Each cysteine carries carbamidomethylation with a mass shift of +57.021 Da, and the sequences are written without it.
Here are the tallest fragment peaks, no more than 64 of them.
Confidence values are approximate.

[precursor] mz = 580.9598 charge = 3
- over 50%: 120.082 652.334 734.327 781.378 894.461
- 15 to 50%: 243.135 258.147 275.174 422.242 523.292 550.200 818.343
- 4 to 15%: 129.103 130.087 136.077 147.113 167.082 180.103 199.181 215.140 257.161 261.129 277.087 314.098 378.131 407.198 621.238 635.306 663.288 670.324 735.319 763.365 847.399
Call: LM(ox)ECLAILEETFQK
Conf.: confident, 99%
Modified residues: oxidation on M2 | Molecular formula: C76H125N17O25S2 | Monoisotopic mass: 1739.8474 Da | Mass error: +5.8 ppm | Explained intensity: 86% | Bond coverage: 11 of 13 | Measured neutral mass: 1739.858 Da | Residues whose order the peaks leave open: L1-M2, E3-C4
Marked peaks:
120.082  immonium F
781.378  y6
734.327  b6
894.461  y7
652.334  y5
550.200  b4
523.292  y4
258.147  y2-NH3
275.174  y2
422.242  y3
243.135  internal-LE
663.288  b5
147.113  y1
257.161  y2-H2O
129.103  y1-H2O
763.365  y6-H2O
215.140  internal-LE-CO
847.399  b7
277.087  internal-M(ox)E
261.129  b2
130.087  y1-NH3
670.324  b6-CH4SO
635.306  y5-NH3

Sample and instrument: The sample material stems from Arabidopsis thaliana. Conditions of this sample: strain: Col-0; genotype: wild type; material: seedlings (cotyledons); treatment: lincomycin; time: 6 days after sowing; extract: soluble protein fraction. The protease used was trypsin. MS instrument: Q Exactive.